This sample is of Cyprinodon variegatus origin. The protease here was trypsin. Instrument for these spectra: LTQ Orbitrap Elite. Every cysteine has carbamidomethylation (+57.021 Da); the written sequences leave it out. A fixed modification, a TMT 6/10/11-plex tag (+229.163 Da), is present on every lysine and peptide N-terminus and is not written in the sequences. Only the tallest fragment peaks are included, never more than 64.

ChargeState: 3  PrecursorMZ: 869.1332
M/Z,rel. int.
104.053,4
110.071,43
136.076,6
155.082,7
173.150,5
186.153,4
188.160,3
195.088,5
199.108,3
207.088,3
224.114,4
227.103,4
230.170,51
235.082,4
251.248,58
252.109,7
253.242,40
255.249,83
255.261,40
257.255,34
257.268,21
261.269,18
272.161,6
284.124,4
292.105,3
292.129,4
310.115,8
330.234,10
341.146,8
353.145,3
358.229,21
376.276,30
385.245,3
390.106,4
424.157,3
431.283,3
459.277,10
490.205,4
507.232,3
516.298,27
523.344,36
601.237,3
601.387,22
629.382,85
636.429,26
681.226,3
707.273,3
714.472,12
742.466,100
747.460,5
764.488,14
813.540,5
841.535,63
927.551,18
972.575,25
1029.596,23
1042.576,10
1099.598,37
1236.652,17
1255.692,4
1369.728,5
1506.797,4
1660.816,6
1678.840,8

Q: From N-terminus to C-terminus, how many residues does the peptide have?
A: Number of residues: 19.

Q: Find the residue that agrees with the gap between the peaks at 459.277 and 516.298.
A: The residue mass of glycine (G) is 57.021, which matches the gap of 57.021.

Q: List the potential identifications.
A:
- QTGLLVMGPENHGDYQLFK [high, 99%]

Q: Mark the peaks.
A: 104.053 -> imm(M); 110.071 -> imm(H); 136.076 -> imm(Y); 155.082 -> internal GP; 195.088 -> internal HG; 199.108 -> internal PE-28; 224.114 -> internal NH-28; 227.103 -> internal PE; 230.170 -> cleaved tag; 252.109 -> internal NH; 272.161 -> internal TGL; 284.124 -> internal GPE; 292.129 -> internal YQ; 310.115 -> internal HGD; 330.234 -> a1; 341.146 -> internal PEN; 358.229 -> b1; 376.276 -> y1; 385.245 -> internal TGLL; 424.157 -> internal NHGD; 431.283 -> a2; 459.277 -> b2; 516.298 -> b3; 523.344 -> y2; 601.387 -> a4; 629.382 -> b4; 636.429 -> y3; 714.472 -> a5; 742.466 -> b5; 747.460 -> y4-17; 764.488 -> y4; 813.540 -> a6; 841.535 -> b6; 927.551 -> y5; 972.575 -> b7; 1029.596 -> b8; 1042.576 -> y6; 1099.598 -> y7; 1236.652 -> y8; 1255.692 -> b10; 1369.728 -> b11; 1506.797 -> b12; 1678.840 -> b14

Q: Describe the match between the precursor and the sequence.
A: Theory gives m/z 869.1331; the error is then +0.1 ppm.

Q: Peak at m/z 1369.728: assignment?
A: The identity of the m/z 1369.728 peak is b11: the first 11 residues (QTGLLVMGPEN), charge 1+.